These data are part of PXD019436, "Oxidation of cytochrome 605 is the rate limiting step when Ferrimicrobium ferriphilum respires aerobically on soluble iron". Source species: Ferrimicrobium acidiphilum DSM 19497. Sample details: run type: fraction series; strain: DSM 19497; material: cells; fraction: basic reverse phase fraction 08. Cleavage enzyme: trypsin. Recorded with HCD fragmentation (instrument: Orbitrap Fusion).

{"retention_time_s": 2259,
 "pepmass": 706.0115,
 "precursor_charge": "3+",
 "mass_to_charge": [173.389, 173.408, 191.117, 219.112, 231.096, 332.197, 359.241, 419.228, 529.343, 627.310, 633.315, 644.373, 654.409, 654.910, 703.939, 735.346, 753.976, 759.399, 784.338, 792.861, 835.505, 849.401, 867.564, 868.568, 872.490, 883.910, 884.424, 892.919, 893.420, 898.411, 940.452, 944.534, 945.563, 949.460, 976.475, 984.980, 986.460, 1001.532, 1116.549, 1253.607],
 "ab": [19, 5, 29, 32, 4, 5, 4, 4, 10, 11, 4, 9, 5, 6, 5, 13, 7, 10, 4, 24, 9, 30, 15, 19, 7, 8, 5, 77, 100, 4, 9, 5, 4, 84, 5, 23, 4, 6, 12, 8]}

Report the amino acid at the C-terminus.
Arginine (R).

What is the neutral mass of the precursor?
First m/z − 1.00728, then × 3: 2115.013 Da.

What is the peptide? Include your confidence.
  FALSLDSEHDELDDGLLAR (99%)

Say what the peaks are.
a2 (191.117), b2 (219.112), b3 (332.197), y3 (359.241), b4 (419.228), y5 (529.343), y11²⁺ (627.310), y6 (644.373), y13²⁺ (735.346), y7 (759.399), y14²⁺ (792.861), y15²⁺ (849.401), y8 (872.490), y16-H2O²⁺ (883.910), y16²⁺ (892.919), y16²⁺ isotope (893.420), y17-H2O²⁺ (940.452), y17²⁺ (949.460), y18²⁺ (984.980), y9 (1001.532), y10 (1116.549), y11 (1253.607)

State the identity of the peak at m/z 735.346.
The ion observed at m/z 735.346 is y13²⁺. It represents the last 13 residues (SEHDELDDGLLAR), charge 2+.